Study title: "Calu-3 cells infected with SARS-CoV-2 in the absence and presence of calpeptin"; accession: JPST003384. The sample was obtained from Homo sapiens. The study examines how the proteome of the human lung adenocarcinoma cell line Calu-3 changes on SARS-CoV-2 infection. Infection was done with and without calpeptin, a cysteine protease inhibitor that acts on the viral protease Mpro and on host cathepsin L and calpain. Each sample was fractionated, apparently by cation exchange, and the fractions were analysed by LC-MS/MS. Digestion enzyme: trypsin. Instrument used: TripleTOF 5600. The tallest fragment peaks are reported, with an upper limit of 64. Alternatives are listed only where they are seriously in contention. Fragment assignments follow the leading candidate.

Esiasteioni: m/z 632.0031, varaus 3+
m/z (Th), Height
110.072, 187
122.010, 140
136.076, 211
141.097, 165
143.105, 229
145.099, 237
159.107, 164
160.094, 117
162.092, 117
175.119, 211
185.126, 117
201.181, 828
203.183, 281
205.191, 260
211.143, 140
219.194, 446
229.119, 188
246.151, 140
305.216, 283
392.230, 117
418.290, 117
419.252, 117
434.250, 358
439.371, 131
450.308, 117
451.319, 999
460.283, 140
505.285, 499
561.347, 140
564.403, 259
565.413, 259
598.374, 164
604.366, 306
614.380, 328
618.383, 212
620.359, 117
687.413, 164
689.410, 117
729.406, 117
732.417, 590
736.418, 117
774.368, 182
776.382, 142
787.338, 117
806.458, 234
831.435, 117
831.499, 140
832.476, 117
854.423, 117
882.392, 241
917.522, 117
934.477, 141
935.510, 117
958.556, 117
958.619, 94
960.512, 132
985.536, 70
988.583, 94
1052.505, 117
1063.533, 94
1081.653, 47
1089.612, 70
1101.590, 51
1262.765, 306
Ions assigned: 451.319 (y1), 614.380 (y2), 729.406 (y3), 434.250 (b1), 505.285 (b2), 604.366 (b3), 882.392 (b5), 1052.505 (b7), 136.076 (Y immonium)
Best hit: [iTRAQ8plex]-EAVC[Methylthio]EVALDYK[iTRAQ8plex]
Chance of being right: 99%
Other contenders: none
Molecular formula: C69[13C]14H136N18[15N]2O25S2; Monoisotopic mass: 1892.9837 Da; Share of listed intensity explained: 25%; Backbone bonds with an ion: 8 of 10; Species: Homo sapiens; Measured neutral mass: 1892.987 Da; Residues whose order the peaks leave open: C4-E5, V6-A7